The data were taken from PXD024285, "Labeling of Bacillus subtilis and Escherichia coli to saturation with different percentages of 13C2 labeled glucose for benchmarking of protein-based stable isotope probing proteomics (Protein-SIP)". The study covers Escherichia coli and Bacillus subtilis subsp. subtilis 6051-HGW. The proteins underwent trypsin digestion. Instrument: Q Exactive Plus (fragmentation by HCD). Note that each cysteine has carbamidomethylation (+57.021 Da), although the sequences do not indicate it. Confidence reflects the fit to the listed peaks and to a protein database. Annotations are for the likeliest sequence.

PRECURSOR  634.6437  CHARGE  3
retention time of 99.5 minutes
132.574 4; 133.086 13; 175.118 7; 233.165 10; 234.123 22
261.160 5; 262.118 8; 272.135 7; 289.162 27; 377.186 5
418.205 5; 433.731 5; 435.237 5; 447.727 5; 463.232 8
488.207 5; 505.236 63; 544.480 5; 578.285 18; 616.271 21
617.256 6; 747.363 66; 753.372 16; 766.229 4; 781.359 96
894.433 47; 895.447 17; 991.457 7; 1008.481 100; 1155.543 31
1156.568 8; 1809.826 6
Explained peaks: 175.118: y1+ +R, 289.162: y2+ +N, 418.205: y3+ +E, 505.236: y4+ +S, 747.363: y6+ +LE, 463.232: b4+, 781.359: b7+ +GNF, 894.433: b8+ +I, 447.727: b8++, 1008.481: b9+ +N, 1155.543: b10+ +F, 578.285: b10++, 272.135: y2-NH3+, 488.207: y4-NH3+, 616.271: y5-H2O+, 991.457: b9-NH3+, 435.237: a4+, 753.372: a7+, 233.165: FI-CO internal, 234.123: NF-CO internal, 261.160: FI internal, 262.118: NF internal
Candidate: [Gln->pyro-Glu]-QITHGNFINFLESENR
Conf.: 99%
Protein match: Oligopeptidase PepF (pepF, O31605)
Position in protein: 262-277
Protein's organism: Bacillus subtilis
Order not fixed by the main ion series: Q1-H4, G5-F7, L11-E12